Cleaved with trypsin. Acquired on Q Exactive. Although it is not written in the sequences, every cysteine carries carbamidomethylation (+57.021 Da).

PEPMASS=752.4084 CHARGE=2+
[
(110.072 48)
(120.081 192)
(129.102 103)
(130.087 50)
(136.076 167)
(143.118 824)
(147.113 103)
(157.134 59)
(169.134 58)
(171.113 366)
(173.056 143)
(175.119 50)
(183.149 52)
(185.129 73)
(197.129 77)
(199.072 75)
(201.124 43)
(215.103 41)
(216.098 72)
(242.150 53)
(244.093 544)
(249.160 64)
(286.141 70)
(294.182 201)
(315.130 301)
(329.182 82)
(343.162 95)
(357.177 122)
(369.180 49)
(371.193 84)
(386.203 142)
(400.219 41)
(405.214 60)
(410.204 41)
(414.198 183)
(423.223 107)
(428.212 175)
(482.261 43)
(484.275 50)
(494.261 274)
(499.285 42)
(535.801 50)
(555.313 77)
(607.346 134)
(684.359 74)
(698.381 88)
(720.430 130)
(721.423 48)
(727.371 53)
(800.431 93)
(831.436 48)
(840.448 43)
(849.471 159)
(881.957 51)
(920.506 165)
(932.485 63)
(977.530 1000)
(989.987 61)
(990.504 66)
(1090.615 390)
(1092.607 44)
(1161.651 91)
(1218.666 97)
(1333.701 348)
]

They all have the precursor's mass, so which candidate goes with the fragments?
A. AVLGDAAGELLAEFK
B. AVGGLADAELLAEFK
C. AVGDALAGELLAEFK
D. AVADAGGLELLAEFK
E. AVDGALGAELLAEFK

E. For the b and y ions, the match counts are 10 for A, 10 for B, 14 for C, 12 for D and 17 for E.

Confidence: secure, 99%
Marked peaks: 120.081 [F immonium] | 129.102 [y(1)-H2O] | 130.087 [y(1)-NH3] | 143.118 [a(2)] | 147.113 [y(1)] | 157.134 [internal AL-CO] | 171.113 [b(2)] | 173.056 [internal DG] | 185.129 [internal AL] | 215.103 [internal VD] | 242.150 [internal GAL] | 244.093 [internal DGA] | 286.141 [b(3)] | 294.182 [y(2)] | 343.162 [b(4)] | 357.177 [internal DGAL] | 371.193 [internal LGAE] | 386.203 [a(5)] | 405.214 [y(3)-H2O] | 414.198 [b(5)] | 423.223 [y(3)] | 494.261 [y(4)] | 607.346 [y(5)] | 720.430 [y(6)] | 849.471 [y(7)] | 920.506 [y(8)] | 977.530 [y(9)] | 1090.615 [y(10)] | 1161.651 [y(11)] | 1218.666 [y(12)] | 1333.701 [y(13)]